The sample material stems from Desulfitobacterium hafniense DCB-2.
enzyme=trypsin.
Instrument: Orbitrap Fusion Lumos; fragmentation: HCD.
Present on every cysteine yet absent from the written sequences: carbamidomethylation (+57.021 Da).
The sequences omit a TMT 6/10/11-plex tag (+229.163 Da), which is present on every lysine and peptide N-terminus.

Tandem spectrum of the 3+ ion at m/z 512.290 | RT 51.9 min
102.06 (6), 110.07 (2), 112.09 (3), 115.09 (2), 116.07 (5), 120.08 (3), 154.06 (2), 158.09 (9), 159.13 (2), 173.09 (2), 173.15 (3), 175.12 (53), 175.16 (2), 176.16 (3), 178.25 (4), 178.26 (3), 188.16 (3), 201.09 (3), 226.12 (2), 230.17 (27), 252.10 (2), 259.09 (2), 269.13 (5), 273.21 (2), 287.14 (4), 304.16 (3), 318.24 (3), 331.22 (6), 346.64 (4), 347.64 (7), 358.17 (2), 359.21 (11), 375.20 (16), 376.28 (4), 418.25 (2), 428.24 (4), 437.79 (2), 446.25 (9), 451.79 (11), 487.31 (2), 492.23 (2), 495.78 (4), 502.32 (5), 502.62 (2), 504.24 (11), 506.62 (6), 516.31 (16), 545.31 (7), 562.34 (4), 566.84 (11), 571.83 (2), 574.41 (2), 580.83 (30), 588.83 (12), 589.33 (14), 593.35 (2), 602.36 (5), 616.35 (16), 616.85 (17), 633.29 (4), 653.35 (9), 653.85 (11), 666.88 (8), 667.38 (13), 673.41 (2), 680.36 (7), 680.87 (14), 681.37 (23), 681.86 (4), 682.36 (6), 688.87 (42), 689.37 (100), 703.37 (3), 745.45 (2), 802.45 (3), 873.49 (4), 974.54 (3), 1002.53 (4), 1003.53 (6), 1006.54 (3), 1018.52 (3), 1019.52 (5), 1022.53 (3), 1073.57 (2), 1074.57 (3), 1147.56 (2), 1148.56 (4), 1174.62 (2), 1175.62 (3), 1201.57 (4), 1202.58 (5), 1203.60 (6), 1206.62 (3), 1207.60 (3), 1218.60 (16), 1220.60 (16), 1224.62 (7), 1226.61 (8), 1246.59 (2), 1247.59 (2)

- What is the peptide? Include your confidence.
  - ESVKEEAER, probability 99%

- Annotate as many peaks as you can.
  m/z 102.06: imm. E
m/z 112.09: imm. R-NH3
m/z 158.09: y1-NH3
m/z 175.12: y1
m/z 230.17: intact tag
m/z 287.14: y2-NH3
m/z 304.16: y2
m/z 331.22: a1
m/z 358.17: y3-NH3
m/z 359.21: b1
m/z 375.20: y3
m/z 418.25: a2
m/z 428.24: b2-H2O
m/z 446.25: b2
m/z 451.79: b4²⁺
m/z 495.78: y6²⁺
m/z 504.24: y4
m/z 516.31: b5²⁺
m/z 545.31: b3
m/z 571.83: b6-H2O²⁺
m/z 580.83: b6²⁺
m/z 588.83: y8²⁺
m/z 589.33: y8²⁺ 13C
m/z 616.35: b7²⁺
m/z 616.85: b7²⁺ 13C
m/z 633.29: y5
m/z 673.41: int. SVKE